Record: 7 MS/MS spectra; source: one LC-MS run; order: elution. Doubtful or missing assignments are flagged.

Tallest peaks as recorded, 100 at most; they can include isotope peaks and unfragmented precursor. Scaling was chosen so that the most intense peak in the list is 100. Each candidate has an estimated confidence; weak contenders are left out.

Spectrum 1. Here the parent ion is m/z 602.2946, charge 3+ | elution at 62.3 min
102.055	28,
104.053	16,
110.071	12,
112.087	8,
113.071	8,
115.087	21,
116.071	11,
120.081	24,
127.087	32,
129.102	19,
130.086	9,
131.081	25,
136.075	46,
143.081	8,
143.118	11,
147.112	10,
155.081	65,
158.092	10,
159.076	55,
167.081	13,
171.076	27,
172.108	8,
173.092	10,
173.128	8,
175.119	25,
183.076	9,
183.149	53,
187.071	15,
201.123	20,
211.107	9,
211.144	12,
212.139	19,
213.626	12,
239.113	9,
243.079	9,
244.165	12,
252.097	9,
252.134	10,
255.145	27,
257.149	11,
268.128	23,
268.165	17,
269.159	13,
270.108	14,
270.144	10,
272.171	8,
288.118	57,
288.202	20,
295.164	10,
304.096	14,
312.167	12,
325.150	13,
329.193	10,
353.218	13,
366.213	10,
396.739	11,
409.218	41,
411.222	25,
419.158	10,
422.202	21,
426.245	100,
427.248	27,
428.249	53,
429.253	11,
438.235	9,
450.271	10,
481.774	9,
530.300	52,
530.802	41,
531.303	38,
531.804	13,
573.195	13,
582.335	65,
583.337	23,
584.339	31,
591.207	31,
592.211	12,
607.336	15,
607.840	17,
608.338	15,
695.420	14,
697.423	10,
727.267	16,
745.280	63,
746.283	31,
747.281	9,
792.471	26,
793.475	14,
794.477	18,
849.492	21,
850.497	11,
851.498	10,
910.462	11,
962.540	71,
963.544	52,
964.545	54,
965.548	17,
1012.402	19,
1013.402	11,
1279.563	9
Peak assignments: 175.119 (y1 +R), 272.171 (y2 +P), 329.193 (y3 +G), 426.245 (y4 +P), 213.626 (y4^2), 582.335 (y6 +GV), 695.420 (y7 +I), 792.471 (y8 +P), 396.739 (y8^2), 849.492 (y9 +G), 962.540 (y10 +P[Oxidation]), 481.774 (y10^2), 530.300 (y11^2 +P), 607.336 (y13^2 +PG), 159.076 (b2 +TG), 288.118 (b3 +E), 419.158 (b4 +M), 591.207 (b6 +GD), 745.280 (b8 +PG), 1012.402 (b11 +PP[Oxidation]G), 1279.563 (b14 +PIG), 158.092 (y1-NH3), 255.145 (y2-NH3), 312.167 (y3-NH3), 409.218 (y4-NH3), 270.108 (b3-H2O), 573.195 (b6-H2O), 727.267 (b8-H2O), 131.081 (a2), 127.087 (int. PG-CO), 143.081 (int. P[Oxidation]G-CO), 155.081 (int. PG), 171.076 (int. P[Oxidation]G), 183.149 (int. PI-CO), 187.071 (int. GE), 211.107 (int. PP[Oxidation]), 211.144 (int. PI), 252.134 (int. PGP), 268.128 (int. GPP[Oxidation]), 268.165 (int. GPI), 304.096 (int. MGD), 325.150 (int. GPP[Oxidation]G), 422.202 (int. PGPP[Oxidation]G), 438.235 (int. P[Oxidation]GPIG), 102.055 (imm. E), 104.053 (imm. M), 112.087 (imm. R-NH3), 427.248 (y4 iso1), 530.802 (y11^2 iso1), 531.303 (y11^2 iso2), 531.804 (y11^2 iso3), 583.337 (y6 iso1), 592.211 (b6 iso1), 607.840 (y13^2 iso1), 608.338 (y13^2 iso2), 746.283 (b8 iso1), 747.281 (b8 iso2), 793.475 (y8 iso1), 850.497 (y9 iso1), 851.498 (y9 iso2), 963.544 (y10 iso1), 964.545 (y10 iso2), 965.548 (y10 iso3), 1013.402 (b11 iso1)
Matches:
- TGEMGDPGPP[Oxidation]GPIGVPGPR at M+1 0.99
Formula: C77H122N22O26S | Order not shown by the fragments: T1-G2, G5-D6, P7-G8

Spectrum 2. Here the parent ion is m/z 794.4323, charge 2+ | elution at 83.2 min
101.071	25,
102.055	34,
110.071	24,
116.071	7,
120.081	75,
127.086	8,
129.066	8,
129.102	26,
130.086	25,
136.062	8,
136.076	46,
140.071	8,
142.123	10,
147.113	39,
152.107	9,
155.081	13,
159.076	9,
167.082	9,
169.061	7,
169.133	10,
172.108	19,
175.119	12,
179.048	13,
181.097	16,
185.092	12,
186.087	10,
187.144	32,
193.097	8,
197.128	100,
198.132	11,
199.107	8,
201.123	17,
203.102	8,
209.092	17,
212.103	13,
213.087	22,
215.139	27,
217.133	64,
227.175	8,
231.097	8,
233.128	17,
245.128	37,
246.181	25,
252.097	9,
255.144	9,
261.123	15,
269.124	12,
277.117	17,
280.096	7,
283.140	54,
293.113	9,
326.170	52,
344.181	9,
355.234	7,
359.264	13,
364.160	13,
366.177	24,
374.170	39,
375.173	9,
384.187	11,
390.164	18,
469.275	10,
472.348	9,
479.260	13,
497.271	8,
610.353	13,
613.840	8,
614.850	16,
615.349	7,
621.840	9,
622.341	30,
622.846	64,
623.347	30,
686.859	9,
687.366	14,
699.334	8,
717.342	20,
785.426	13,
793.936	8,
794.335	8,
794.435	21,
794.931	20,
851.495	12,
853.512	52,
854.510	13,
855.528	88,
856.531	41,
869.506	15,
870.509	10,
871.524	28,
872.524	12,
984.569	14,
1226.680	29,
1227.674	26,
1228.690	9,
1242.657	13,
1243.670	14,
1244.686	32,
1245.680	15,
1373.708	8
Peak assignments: 147.113 (y1 +K), 246.181 (y2 +V), 359.264 (y3 +L), 472.348 (y4 +L), 871.524 (y8), 1244.686 (y11 +PFE), 622.846 (y11^2), 687.366 (y12^2 +E), 215.139 (b2 +LT), 344.181 (b3 +E), 717.342 (b6 +PFE), 129.102 (y1-H2O), 130.086 (y1-NH3), 853.512 (y8-H2O), 1226.680 (y11-H2O), 613.840 (y11-H2O^2), 197.128 (b2-H2O), 326.170 (b3-H2O), 699.334 (b6-H2O), 187.144 (a2), 785.426 (parent-H2O^2), 794.435 (parent^2), 374.170 (int. EPF), 390.164 (int. FEP[Oxidation]), 101.071 (imm. Q), 102.055 (imm. E), 120.081 (imm. F), 198.132 (b2-H2O iso1), 375.173 (int. EPF iso1), 623.347 (y11^2 iso1), 794.931 (parent^2 iso1), 854.510 (y8-H2O iso1), 872.524 (y8 iso1), 1227.674 (y11-H2O iso1), 1245.680 (y11 iso1)
Matches:
- LTEPFEP[Oxidation]GQTLLVK 0.70

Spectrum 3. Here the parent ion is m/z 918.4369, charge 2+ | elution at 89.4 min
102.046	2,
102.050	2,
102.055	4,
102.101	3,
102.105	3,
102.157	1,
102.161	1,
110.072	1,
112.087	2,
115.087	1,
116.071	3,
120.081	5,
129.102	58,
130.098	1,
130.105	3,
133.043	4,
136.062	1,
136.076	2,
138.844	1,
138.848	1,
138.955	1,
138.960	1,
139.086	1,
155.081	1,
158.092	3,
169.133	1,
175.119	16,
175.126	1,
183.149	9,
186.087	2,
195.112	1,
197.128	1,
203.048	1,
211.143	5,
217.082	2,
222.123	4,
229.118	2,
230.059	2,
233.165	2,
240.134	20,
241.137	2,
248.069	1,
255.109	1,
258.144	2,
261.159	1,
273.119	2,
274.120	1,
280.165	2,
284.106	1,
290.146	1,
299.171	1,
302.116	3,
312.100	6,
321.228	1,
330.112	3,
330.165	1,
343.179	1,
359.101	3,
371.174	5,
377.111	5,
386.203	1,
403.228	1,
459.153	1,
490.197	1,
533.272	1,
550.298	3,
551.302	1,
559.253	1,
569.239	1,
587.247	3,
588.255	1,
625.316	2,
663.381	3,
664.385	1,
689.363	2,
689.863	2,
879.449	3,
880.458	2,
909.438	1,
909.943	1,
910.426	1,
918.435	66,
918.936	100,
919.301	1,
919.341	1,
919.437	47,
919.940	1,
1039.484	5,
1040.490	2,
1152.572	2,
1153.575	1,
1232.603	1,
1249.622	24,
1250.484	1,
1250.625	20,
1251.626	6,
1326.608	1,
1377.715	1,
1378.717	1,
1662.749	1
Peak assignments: 175.119 (y1 +R), 290.146 (y2 +D), 403.228 (y3 +L), 550.298 (y4 +F), 663.381 (y5 +I), 879.449 (y7 +SE), 1039.484 (y8 +C[Carbamidomethyl]), 1152.572 (y9 +L), 1249.622 (y10 +P), 625.316 (y10^2), 1377.715 (y11 +K), 689.363 (y11^2), 330.112 (b3 +C[Pyro-carbamidomethyl]SV), 459.153 (b4 +E), 587.247 (b5 +K), 158.092 (y1-NH3), 273.119 (y2-NH3), 386.203 (y3-NH3), 533.272 (y4-NH3), 1232.603 (y10-NH3), 312.100 (b3-H2O), 569.239 (b5-H2O), 203.048 (a2), 302.116 (a3), 559.253 (a5), 909.438 (parent-H2O^2), 918.435 (parent^2), 330.165 (int. SEI), 359.101 (int. C[Carbamidomethyl]SE-H2O), 371.174 (int. PLC[Carbamidomethyl]), 377.111 (int. C[Carbamidomethyl]SE), 490.197 (int. LC[Carbamidomethyl]SE), 102.055 (imm. E), 112.087 (imm. R-NH3), 120.081 (imm. F), 133.043 (imm. C(cam)), 274.120 (y2-NH3 iso1), 551.302 (y4 iso1), 588.255 (b5 iso1), 664.385 (y5 iso1), 689.863 (y11^2 iso1), 880.458 (y7 iso1), 909.943 (parent-H2O^2 iso1), 918.936 (parent^2 iso1), 919.437 (parent^2 iso2), 919.940 (parent^2 iso3), 1040.490 (y8 iso1), 1153.575 (y9 iso1), 1250.625 (y10 iso1), 1251.626 (y10 iso2), 1378.717 (y11 iso1)
Matches:
- C[Pyro-carbamidomethyl]SVEKPLC[Carbamidomethyl]SEIFLDR 0.70

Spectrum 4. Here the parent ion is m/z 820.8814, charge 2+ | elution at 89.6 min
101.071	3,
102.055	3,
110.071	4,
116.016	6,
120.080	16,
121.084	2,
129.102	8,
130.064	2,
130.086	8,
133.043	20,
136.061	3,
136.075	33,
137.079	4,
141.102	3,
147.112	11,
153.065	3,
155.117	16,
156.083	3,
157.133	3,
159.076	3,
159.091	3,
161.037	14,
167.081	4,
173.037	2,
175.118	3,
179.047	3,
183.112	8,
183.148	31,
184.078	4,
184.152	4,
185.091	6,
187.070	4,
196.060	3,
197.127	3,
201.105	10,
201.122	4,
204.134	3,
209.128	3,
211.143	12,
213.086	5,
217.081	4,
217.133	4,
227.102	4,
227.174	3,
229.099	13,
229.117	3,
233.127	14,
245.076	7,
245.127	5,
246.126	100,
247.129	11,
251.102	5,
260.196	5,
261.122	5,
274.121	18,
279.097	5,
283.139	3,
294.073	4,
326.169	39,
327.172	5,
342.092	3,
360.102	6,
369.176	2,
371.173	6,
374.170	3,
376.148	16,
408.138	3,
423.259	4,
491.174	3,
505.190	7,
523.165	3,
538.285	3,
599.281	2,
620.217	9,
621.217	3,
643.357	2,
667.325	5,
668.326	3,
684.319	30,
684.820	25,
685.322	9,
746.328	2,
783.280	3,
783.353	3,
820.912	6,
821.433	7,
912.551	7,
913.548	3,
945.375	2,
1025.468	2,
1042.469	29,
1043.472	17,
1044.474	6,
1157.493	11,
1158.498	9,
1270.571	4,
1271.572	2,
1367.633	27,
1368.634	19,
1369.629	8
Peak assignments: 147.112 (y1 +K), 260.196 (y2 +L), 423.259 (y3 +Y), 538.285 (y4 +D), 667.325 (y5 +E), 1042.469 (y8 +PYD), 1157.493 (y9 +D), 1270.571 (y10 +L), 1367.633 (y11 +P), 684.319 (y11^2), 274.121 (b2 +C[Carbamidomethyl]L), 371.173 (b3 +P), 599.281 (b5 +LD), 129.102 (y1-H2O), 130.086 (y1-NH3), 133.043 (a1), 246.126 (a2), 183.148 (int. LP-CO), 185.091 (int. DP-CO), 201.122 (int. LD-CO), 211.143 (int. LP), 213.086 (int. DP), 217.081 (int. DE-CO), 229.117 (int. LD), 233.127 (int. PY-CO), 245.076 (int. DE), 251.102 (int. YD-CO), 261.122 (int. PY), 279.097 (int. YD), 326.169 (int. PLD), 342.092 (int. DED-H2O), 360.102 (int. DED), 376.148 (int. DPY), 408.138 (int. YDE), 491.174 (int. DPYD), 505.190 (int. PYDE), 523.165 (int. YDED), 620.217 (int. PYDED), 783.280 (int. PYDEDY), 102.055 (imm. E), 136.075 (imm. Y), 137.079 (imm. Y iso1), 184.152 (int. LP-CO iso1), 247.129 (a2 iso1), 327.172 (int. PLD iso1), 621.217 (int. PYDED iso1), 668.326 (y5 iso1), 684.820 (y11^2 iso1), 685.322 (y11^2 iso2), 1043.472 (y8 iso1), 1044.474 (y8 iso2), 1158.498 (y9 iso1), 1271.572 (y10 iso1), 1368.634 (y11 iso1), 1369.629 (y11 iso2)
Matches:
- C[Carbamidomethyl]LPLDPYDEDYLK 0.99
Formula: C74H109N15O25S | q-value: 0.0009 | Order not shown by the fragments: C1-L2, P6-D8

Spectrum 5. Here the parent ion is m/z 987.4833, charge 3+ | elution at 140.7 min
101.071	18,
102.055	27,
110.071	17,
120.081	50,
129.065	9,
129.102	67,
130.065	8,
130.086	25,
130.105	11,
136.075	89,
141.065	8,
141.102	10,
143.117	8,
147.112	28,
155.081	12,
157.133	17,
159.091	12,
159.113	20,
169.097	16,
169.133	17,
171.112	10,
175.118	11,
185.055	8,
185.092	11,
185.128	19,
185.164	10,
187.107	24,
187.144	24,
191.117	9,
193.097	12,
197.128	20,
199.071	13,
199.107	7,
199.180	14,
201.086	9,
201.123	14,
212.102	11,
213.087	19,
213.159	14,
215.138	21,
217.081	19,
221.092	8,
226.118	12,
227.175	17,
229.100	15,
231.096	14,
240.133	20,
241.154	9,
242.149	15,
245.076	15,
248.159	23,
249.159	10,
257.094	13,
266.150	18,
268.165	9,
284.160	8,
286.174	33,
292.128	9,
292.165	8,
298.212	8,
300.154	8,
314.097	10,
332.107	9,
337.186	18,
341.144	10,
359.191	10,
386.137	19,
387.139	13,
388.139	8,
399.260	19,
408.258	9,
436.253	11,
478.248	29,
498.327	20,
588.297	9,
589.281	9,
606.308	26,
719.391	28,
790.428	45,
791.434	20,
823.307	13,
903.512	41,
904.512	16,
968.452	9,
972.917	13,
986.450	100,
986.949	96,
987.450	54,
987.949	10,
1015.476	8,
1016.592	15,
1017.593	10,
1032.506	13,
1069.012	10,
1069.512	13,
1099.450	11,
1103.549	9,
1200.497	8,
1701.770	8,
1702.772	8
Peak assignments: 147.112 (y1 +K), 248.159 (y2 +T), 478.248 (y4 +TE), 606.308 (y5 +Q), 719.391 (y6 +L), 790.428 (y7 +A), 903.512 (y8 +L), 1016.592 (y9 +L), 292.165 (b2 +YK), 823.307 (b7), 1099.450 (b9 +YI), 1200.497 (b10 +T), 129.102 (y1-H2O), 130.086 (y1-NH3), 359.191 (y3-H2O), 588.297 (y5-H2O), 589.281 (y5-NH3), 268.165 (int. TLA-H2O), 286.174 (int. TLA), 298.212 (int. LLA), 300.154 (int. LAD), 314.097 (int. DDT-H2O), 332.107 (int. DDT), 399.260 (int. ITLA), 101.071 (imm. Q), 102.055 (imm. E), 136.075 (imm. Y), 130.105 (y1-H2O iso1), 791.434 (y7 iso1), 904.512 (y8 iso1), 1017.593 (y9 iso1)
Matches:
- YKDEDGDYITLADDTDLLLALQTETK at M+1 0.99
Formula: C129H203N29O50 | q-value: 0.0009 | Order not shown by the fragments: Y1-K2, D3-D7, Y8-I9, L11-L17, T23-E24

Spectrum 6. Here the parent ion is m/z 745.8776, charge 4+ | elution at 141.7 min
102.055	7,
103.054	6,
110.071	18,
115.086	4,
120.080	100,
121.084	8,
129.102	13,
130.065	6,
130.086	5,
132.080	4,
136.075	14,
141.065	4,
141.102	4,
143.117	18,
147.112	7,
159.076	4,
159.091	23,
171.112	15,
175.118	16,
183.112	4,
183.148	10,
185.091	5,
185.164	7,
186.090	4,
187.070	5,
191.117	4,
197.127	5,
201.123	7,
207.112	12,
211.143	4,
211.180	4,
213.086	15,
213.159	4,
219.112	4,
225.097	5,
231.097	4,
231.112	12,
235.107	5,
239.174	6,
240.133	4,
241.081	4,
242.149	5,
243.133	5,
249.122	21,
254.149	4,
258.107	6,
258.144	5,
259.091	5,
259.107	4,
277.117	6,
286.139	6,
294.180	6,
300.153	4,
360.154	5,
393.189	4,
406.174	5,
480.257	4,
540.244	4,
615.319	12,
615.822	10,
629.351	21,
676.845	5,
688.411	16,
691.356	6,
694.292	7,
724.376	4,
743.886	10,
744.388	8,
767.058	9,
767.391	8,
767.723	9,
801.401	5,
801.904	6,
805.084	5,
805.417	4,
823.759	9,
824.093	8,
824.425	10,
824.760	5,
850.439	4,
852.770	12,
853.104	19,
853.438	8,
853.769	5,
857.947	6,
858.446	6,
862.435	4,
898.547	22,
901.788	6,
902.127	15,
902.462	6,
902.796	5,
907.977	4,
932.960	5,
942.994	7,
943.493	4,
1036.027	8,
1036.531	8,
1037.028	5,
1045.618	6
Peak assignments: 175.118 (y1 +R), 862.435 (y8), 615.319 (y12^2), 743.886 (y14^2 +KE), 801.401 (y15^2 +D), 857.947 (y16^2 +I), 942.994 (y18^2 +AV), 1036.027 (y20^2 +AD), 767.058 (y22^3 +EV), 823.759 (y24^3 +GL), 852.770 (y25^3 +S), 901.788 (y26^3 +F), 277.117 (b2 +EF), 259.107 (b2-H2O), 406.174 (b3-H2O), 102.055 (a1), 249.122 (a2), 240.133 (int. SGL-H2O), 258.107 (int. ADA), 258.144 (int. SGL), 286.139 (int. VAD), 300.153 (int. GLE), 120.080 (imm. F), 121.084 (imm. F iso1), 615.822 (y12^2 iso1), 744.388 (y14^2 iso1), 767.391 (y22^3 iso1), 767.723 (y22^3 iso2), 801.904 (y15^2 iso1), 824.093 (y24^3 iso1), 824.425 (y24^3 iso2), 824.760 (y24^3 iso3), 853.104 (y25^3 iso1), 853.438 (y25^3 iso2), 853.769 (y25^3 iso3), 858.446 (y16^2 iso1), 902.127 (y26^3 iso1), 902.462 (y26^3 iso2), 902.796 (y26^3 iso3), 943.493 (y18^2 iso1), 1036.531 (y20^2 iso1), 1037.028 (y20^2 iso2)
Matches:
- EFFSGLEVADAVIDKEPGGRPSGEAFVR at M+1 0.90
Formula: C133H203N35O43 | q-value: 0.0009 | Order not shown by the fragments: E1-F2, G5-L6, E7-V8, A9-D10, A11-V12, K15-E16, P17-R20, P21-V27

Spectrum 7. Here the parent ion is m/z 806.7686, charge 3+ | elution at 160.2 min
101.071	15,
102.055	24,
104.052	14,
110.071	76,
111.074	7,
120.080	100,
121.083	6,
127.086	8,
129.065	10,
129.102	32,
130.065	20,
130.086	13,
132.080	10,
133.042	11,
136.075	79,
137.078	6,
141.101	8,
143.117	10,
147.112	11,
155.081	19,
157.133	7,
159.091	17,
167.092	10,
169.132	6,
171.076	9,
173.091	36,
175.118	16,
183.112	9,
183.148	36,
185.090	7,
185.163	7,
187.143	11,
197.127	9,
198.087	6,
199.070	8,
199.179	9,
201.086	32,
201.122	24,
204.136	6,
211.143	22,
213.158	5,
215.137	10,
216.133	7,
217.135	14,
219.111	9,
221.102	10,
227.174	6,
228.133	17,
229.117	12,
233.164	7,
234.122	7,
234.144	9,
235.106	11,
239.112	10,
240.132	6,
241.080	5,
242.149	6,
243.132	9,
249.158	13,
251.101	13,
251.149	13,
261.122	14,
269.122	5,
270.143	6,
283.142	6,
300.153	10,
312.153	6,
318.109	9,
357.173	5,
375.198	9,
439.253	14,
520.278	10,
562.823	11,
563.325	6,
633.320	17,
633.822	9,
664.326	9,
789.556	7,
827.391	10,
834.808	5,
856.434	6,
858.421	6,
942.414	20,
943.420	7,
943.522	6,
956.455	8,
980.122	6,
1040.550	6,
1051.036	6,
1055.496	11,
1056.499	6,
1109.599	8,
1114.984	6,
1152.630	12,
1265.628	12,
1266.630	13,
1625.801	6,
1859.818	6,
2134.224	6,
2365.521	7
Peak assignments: 147.112 (y1 +K), 234.144 (y2 +S), 664.326 (y6), 827.391 (y7 +Y), 942.414 (y8 +D), 1055.496 (y9 +I), 1265.628 (y11 +PI), 633.320 (y11^2), 201.086 (b2 +AE), 300.153 (b3 +V), 520.278 (b9^2), 1152.630 (b10 +L), 129.102 (y1-H2O), 130.086 (y1-NH3), 216.133 (y2-H2O), 1051.036 (y18-NH3^2), 173.091 (a2), 318.109 (int. MAD), 357.173 (int. EVQ), 375.198 (int. VQF), 439.253 (int. PIID), 101.071 (imm. Q), 102.055 (imm. E), 104.052 (imm. M), 110.071 (imm. H), 120.080 (imm. F), 136.075 (imm. Y), 111.074 (imm. H iso1), 121.083 (imm. F iso1), 137.078 (imm. Y iso1), 633.822 (y11^2 iso1), 943.420 (y8 iso1), 1056.499 (y9 iso1), 1266.630 (y11 iso1)
Matches:
- AEVQFIIHTLPIIDYMADISK at M+1 0.99
Formula: C112H177N25O32S | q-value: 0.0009 | Order not shown by the fragments: A1-E2, Q4-T9, P11-I12, M16-I19

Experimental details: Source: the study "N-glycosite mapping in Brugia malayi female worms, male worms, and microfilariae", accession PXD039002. Taxonomy: Brugia malayi. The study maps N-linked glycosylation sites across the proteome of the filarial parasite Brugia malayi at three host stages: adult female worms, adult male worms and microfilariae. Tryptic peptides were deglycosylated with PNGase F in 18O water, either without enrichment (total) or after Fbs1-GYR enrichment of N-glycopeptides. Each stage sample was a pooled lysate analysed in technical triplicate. Sample conditions: material: microfilariae; time: microfilariae; treatment: PNGase F deglycosylation in 18O water; extract: total tryptic peptides (no enrichment). The digesting enzyme was trypsin. Note that the data were acquired on Q Exactive with HCD fragmentation.